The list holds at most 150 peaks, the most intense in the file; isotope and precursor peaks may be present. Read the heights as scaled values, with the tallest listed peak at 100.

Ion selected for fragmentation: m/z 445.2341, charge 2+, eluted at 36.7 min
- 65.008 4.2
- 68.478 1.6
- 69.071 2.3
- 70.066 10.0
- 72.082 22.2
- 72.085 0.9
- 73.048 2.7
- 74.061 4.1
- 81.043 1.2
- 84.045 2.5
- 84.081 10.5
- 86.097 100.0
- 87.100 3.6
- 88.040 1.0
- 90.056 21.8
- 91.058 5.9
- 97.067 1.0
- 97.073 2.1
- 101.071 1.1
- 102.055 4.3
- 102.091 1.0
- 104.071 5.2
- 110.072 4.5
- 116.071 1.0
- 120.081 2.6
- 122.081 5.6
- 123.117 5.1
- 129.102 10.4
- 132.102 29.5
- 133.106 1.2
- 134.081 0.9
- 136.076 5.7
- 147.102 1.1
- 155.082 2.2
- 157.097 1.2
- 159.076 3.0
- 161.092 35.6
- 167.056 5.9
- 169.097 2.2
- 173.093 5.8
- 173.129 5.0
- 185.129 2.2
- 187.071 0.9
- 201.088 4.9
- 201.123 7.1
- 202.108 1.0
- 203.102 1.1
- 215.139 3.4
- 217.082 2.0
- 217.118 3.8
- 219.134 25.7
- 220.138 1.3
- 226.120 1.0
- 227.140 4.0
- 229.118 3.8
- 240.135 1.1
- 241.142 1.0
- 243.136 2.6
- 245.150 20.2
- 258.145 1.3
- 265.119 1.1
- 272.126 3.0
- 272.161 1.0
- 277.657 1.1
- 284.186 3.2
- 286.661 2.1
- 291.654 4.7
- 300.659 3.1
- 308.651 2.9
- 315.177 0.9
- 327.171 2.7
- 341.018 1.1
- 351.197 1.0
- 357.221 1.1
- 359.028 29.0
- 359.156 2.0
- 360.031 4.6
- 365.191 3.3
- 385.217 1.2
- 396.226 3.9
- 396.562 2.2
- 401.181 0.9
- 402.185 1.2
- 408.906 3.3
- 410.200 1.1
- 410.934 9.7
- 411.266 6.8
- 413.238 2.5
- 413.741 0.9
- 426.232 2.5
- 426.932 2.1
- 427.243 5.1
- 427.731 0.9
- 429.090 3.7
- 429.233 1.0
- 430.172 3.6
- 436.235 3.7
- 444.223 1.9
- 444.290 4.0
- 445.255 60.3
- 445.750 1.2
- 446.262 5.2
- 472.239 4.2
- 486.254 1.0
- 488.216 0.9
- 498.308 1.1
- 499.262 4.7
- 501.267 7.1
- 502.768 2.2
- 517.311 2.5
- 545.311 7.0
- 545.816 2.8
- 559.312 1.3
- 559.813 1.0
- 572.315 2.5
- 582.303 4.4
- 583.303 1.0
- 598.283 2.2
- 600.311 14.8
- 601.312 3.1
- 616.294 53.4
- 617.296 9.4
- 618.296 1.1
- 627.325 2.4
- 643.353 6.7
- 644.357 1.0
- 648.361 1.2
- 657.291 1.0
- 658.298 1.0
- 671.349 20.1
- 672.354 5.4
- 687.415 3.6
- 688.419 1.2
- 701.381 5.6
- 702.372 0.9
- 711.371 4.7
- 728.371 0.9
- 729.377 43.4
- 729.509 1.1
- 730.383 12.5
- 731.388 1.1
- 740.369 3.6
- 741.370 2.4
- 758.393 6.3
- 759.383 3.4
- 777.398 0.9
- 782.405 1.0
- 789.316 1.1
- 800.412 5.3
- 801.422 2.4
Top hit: KESGVDIAA, 95%
PTMs: none
Chemical formula: C37H64N10O15
Theoretical neutral mass: 888.4553 Da
Intensity explained: 44%
Bonds covered: 5 of 8
From protein: Trifunctional purine biosynthetic protein adenosine-3 (GART, P22102)
Residues: 438-446
Order not fixed by the main ion series: K1-E2, S3-V5
Assignments: imm V at 72.082, imm E-18 at 84.045, imm K-17 at 84.081, imm L/I at 86.097, imm L/I+i at 87.100, imm D at 88.040, y1 at 90.056, imm E at 102.055, GV-28 internal at 129.102, GV internal at 157.097, y2 at 161.092, IA internal at 185.129, DI-28 internal at 201.123, ES internal at 217.082, DI internal at 229.118, b2-18 at 240.135, b2 at 258.145, GVD internal at 272.126, b6^2 at 308.651, SGVD internal at 359.156, b7^2 at 365.191, b5 at 501.267, b6-18 at 598.283, b6 at 616.294, b6+i at 617.296, b6+2i at 618.296, a7 at 701.381, b7-18 at 711.371, b7 at 729.377, b7+i at 730.383, b7+2i at 731.388, b8-18 at 782.405, b8 at 800.412

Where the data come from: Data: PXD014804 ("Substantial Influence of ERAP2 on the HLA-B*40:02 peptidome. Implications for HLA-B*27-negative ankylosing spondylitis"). Material from Homo sapiens was analysed. The sample: strain: HMy2.C1R transfected with HLA-B*40:02; material: B lymphoblastoid cells; extract: HLA class I-bound peptides (W6/32 immunoaffinity, acid elution). Was there a digestion step? No, the peptides were measured without protease treatment. Instrument: Q Exactive; fragmentation: HCD.